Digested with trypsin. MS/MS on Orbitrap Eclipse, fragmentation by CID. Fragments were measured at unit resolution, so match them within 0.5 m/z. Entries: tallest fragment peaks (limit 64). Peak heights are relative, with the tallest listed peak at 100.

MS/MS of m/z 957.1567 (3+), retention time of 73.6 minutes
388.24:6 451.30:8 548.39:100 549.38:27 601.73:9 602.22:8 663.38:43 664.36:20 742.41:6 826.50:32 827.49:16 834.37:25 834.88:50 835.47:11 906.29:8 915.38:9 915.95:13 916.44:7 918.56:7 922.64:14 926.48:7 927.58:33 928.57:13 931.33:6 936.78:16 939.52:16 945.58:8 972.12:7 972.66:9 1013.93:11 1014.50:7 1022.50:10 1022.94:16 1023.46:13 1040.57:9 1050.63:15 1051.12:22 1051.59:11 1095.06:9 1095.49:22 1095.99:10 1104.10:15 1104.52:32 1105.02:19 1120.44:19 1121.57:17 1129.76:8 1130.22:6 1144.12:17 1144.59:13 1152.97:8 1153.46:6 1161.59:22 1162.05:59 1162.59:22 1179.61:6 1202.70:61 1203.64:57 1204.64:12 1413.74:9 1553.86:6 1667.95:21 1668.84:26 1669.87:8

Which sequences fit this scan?
FSDYAWK[TMTpro]PSADQELTYDPK[TMTpro]
Match probability: 0.99

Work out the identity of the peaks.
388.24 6 ?
451.30 8 y1
548.39 100 y2
549.38 27 y2 13C
601.73 9 ?
602.22 8 ?
663.38 43 y3
664.36 20 y3 13C
742.41 6 ?
826.50 32 y4
827.49 16 y4 13C
834.37 25 ?
834.88 50 y12²⁺
835.47 11 ?
906.29 8 ?
915.38 9 b13²⁺
915.95 13 ?
916.44 7 ?
918.56 7 ?
922.64 14 ?
926.48 7 ?
927.58 33 y5
928.57 13 y5 13C
931.33 6 ?
936.78 16 ?
939.52 16 ?
945.58 8 ?
972.12 7 b14²⁺
972.66 9 ?
1013.93 11 ?
1014.50 7 ?
1022.50 10 ?
1022.94 16 b15²⁺
1023.46 13 ?
1040.57 9 y6
1050.63 15 y13²⁺
1051.12 22 ?
1051.59 11 ?
1095.06 9 b16-H2O²⁺
1095.49 22 ?
1095.99 10 ?
1104.10 15 ?
1104.52 32 b16²⁺
1105.02 19 ?
1120.44 19 ?
1121.57 17 ?
1129.76 8 ?
1130.22 6 ?
1144.12 17 ?
1144.59 13 ?
1152.97 8 ?
1153.46 6 ?
1161.59 22 b17²⁺
1162.05 59 ?
1162.59 22 ?
1179.61 6 y15²⁺
1202.70 61 b7
1203.64 57 b7 13C
1204.64 12 ?
1413.74 9 ?
1553.86 6 y11-NH3
1667.95 21 y12
1668.84 26 y12 13C
1669.87 8 ?

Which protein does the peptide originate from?
Oligopeptide ABC transporter, periplasmic oligopeptide-binding protein OppA (KY5_5861c, A0A291QGP2), residues 369 to 387.

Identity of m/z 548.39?
The ion observed at m/z 548.39 is y2. It represents the last 2 residues (PK), charge 1+.